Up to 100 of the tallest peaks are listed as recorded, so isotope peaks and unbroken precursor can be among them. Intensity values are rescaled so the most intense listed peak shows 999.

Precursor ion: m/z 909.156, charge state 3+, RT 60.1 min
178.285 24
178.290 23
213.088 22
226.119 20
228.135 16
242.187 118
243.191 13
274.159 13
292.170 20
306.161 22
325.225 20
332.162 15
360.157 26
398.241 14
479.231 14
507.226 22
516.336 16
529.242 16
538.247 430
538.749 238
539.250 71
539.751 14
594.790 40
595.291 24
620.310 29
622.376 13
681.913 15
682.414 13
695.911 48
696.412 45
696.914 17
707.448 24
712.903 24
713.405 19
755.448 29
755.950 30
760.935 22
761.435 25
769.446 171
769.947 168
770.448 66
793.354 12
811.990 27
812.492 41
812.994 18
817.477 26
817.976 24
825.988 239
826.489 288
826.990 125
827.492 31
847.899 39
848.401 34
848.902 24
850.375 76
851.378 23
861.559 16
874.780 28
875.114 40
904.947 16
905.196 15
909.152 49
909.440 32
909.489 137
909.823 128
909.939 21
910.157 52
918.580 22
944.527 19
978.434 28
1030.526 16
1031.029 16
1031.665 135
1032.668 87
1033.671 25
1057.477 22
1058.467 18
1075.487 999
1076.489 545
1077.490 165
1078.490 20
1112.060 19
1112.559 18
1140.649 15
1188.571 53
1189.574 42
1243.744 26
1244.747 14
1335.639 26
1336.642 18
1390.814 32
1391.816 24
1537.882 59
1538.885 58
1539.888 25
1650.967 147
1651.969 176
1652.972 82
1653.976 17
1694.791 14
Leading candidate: KPVPVLNIGLPDFFIPQGTQEEMR
Probability: 0.99
Elemental formula: C125H197N31O35S
Calculated monoisotopic mass: 2724.4309 Da
Share of listed intensity explained: 89%
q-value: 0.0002
Source protein: 1-deoxy-D-xylulose-5-phosphate synthase (dxs, Q8XE76)
Protein positions: 578-601
Protein's organism: Escherichia coli
Residues whose order the peaks leave open: K1-V3, P4-I8, P11-D12, T19-E22, M23-R24
Fragment assignments:
306.16 y2
793.35 y6
850.38 y7
978.43 y8
1075.49 y9
538.25 y9^2
1188.57 y10
594.79 y10^2
1335.64 y11
1694.79 y14
847.90 y14^2
325.23 b3
861.56 b8
918.58 b9
1031.67 b10
516.34 b10^2
1243.74 b12
622.38 b12^2
1390.81 b13
695.91 b13^2
1537.88 b14
769.45 b14^2
1650.97 b15
825.99 b15^2
1057.48 y9-H2O
1058.47 y9-NH3
529.24 y9-H2O^2
760.94 b14-NH3^2
817.48 b15-NH3^2
909.15 parent^3
213.09 PD internal
226.12 PQ internal
228.14 LN internal
360.16 PDF internal
398.24 LNIG internal
507.23 PDFF internal
620.31 PDFFI internal
538.75 y9^2 iso1
539.25 y9^2 iso2
539.75 y9^2 iso3
595.29 y10^2 iso1
696.41 b13^2 iso1
696.91 b13^2 iso2
761.44 b14-NH3^2 iso1
769.95 b14^2 iso1
770.45 b14^2 iso2
817.98 b15-NH3^2 iso1
826.49 b15^2 iso1
826.99 b15^2 iso2
827.49 b15^2 iso3
848.40 y14^2 iso1
848.90 y14^2 iso2
851.38 y7 iso1
909.49 parent^3 iso1
909.82 parent^3 iso2
910.16 parent^3 iso3
1032.67 b10 iso1
1033.67 b10 iso2
1076.49 y9 iso1
1077.49 y9 iso2
1078.49 y9 iso3
1189.57 y10 iso1
1244.75 b12 iso1
1336.64 y11 iso1
1391.82 b13 iso1
1538.89 b14 iso1
1539.89 b14 iso2
1651.97 b15 iso1
1652.97 b15 iso2
1653.98 b15 iso3

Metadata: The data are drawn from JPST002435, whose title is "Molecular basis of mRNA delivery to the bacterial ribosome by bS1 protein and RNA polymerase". The origin of the sample is Escherichia coli. The digesting enzyme was trypsin. Instrument used: Orbitrap Fusion Lumos. Fragmentation used: HCD.